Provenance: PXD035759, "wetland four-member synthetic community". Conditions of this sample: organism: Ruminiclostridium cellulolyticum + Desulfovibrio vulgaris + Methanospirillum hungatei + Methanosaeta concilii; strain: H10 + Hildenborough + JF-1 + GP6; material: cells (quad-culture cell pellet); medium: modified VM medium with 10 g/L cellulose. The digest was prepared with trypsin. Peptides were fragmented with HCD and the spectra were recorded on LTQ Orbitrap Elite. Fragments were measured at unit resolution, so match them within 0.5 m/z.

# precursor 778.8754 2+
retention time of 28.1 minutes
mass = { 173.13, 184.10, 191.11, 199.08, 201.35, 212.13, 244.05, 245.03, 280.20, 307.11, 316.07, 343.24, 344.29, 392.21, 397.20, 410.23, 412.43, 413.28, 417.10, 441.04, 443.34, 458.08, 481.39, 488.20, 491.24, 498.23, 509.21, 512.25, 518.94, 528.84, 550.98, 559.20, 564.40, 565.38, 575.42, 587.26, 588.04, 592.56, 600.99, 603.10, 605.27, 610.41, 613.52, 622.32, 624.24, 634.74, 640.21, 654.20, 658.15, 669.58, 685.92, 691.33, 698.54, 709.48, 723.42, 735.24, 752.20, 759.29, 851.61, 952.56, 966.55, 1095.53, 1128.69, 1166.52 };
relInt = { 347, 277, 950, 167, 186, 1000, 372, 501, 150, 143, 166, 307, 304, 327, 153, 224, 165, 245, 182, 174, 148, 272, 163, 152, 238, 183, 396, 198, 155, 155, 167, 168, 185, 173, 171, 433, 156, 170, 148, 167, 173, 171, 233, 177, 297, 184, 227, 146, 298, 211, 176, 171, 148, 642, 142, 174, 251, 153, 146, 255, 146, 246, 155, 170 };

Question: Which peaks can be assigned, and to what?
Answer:
191.11: y2
605.27: y6
201.35: b2
412.43: b4
509.21: b5
610.41: b6
709.48: b7
952.56: b9
1166.52: b11
488.20: y5-H2O
587.26: y6-H2O
280.20: b3-H2O
491.24: b5-H2O
691.33: b7-H2O
173.13: a2
481.39: a5

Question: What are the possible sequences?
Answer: VTPNPTVDQVDEATA
Est. probability: 0.99

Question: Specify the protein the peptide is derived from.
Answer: Iron-containing alcohol dehydrogenase (Ccel_0894, B8I8N3, Ruminiclostridium cellulolyticum), residues 80 to 94.